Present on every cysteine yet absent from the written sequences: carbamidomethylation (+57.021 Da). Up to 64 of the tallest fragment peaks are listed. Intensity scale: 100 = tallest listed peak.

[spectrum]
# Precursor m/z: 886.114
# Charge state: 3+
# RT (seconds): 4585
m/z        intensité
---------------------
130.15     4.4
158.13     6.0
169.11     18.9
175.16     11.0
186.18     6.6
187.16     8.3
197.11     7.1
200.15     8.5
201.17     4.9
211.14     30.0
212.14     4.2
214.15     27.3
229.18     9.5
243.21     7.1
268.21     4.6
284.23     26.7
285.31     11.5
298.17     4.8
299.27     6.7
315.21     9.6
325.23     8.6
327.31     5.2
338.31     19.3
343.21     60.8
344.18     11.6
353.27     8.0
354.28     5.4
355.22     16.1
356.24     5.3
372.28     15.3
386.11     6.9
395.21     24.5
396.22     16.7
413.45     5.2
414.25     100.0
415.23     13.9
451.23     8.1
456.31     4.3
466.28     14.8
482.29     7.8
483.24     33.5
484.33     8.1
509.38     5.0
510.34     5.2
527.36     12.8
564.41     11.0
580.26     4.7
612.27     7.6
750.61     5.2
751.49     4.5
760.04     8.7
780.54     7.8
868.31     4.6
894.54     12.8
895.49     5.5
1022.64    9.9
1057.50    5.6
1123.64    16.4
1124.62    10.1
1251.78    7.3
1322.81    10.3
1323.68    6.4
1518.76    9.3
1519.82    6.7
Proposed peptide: (ac)-SVNAIEPADAQPVAQTQNSELIYR 0.99
Modifications: acetylation on the N-terminus; Calculated mass: 2655.3140 Da; Share of listed intensity explained: 54%; Cleavages seen: 16 of 23; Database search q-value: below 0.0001; Neutral mass: 2655.320 Da; Order not fixed by the main ion series: E6-Q11, P12-V13, S19-E20
Annotated peaks: 130.15 b1; 158.13 y1-NH3; 175.16 y1; 211.14 b2-H2O; 229.18 b2; 315.21 a3; 325.23 b3-H2O; 338.31 y2; 343.21 b3; 414.25 b4; 415.23 b4 13C; 451.23 y3; 509.38 b5-H2O; 510.34 b5-NH3; 527.36 b5; 564.41 y4; 760.04 y13(2+); 780.54 y6; 894.54 y7; 895.49 y7 13C; 1022.64 y8; 1123.64 y9; 1124.62 y9 13C; 1251.78 y10; 1322.81 y11; 1323.68 y11 13C; 1518.76 y13; 1519.82 y13 13C

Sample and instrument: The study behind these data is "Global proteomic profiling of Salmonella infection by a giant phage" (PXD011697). The sample derives from Salmonella phage SPN3US. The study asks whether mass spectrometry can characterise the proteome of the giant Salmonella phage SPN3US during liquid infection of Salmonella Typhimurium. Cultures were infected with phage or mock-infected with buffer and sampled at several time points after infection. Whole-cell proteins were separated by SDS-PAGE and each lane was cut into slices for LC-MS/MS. Recorded for this sample: material: cells; medium: M9CA medium with glucose. The proteins were cleaved with trypsin. Instrument used: Orbitrap Fusion Lumos. MS2 resolution: low (0.5 m/z tolerance).